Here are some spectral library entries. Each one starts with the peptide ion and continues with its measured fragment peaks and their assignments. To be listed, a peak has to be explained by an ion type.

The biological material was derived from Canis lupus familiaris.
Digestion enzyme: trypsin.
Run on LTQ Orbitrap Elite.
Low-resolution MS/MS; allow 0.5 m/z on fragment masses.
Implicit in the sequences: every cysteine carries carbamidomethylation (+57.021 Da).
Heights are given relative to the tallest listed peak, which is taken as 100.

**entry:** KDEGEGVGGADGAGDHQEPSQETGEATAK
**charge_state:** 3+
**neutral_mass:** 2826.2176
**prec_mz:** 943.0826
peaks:
peak(1118.44, 100.0) y11
peak(907.10, 65.8) y18²⁺
peak(855.39, 64.1) b18²⁺
peak(1057.07, 62.5) y22²⁺
peak(1119.44, 44.8) y11+i
peak(1015.35, 43.6) b11
peak(791.03, 31.1) b17²⁺
peak(1247.52, 29.9) y12
peak(756.95, 29.3) y14²⁺
peak(1350.27, 25.2) y28²⁺
peak(715.25, 24.4) b7
peak(1219.74, 20.7) b25²⁺ or y26-NH3²⁺
peak(1315.44, 18.9) b15
peak(1135.21, 17.4) y24²⁺
peak(1248.62, 14.6) y12+i
peak(1016.39, 14.2) b11+i
peak(559.18, 11.8) b5
peak(677.27, 11.5) y7
peak(1228.21, 9.9) y26²⁺
peak(726.94, 8.7) b16²⁺
peak(697.28, 8.6) b7-H2O
peak(814.19, 8.3) y15²⁺
peak(1255.05, 7.7) b26²⁺
peak(1106.97, 7.7) y23²⁺
peak(1452.58, 6.9) b16
peak(806.38, 6.9) y8
peak(1075.85, 6.8) b22²⁺
peak(900.37, 6.2) b10
Conf.: 99%

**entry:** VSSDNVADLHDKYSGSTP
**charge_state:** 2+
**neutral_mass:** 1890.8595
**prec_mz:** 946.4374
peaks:
peak(889.03, 100.0) b17²⁺
peak(880.02, 87.4) b17-H2O²⁺
peak(1104.55, 17.3) y10
peak(1153.46, 12.7) b11
peak(838.63, 12.1) b16²⁺
peak(788.33, 9.3) b8
peak(1290.69, 8.8) y12
peak(1105.63, 8.7) y10+i
peak(739.40, 8.3) y7
peak(1281.62, 8.2) b12
peak(1038.52, 7.8) b10
peak(1291.60, 7.5) y12+i
peak(602.40, 6.9) b6
peak(901.49, 6.4) b9
peak(1154.54, 6.3) b11+i
peak(1426.70, 5.8) b13-H2O
peak(973.50, 5.5) y9-H2O
peak(1219.65, 5.3) y11
peak(1086.44, 5.0) y10-H2O
peak(1444.67, 4.8) b13
peak(485.35, 4.6) b5-H2O
Conf.: 99%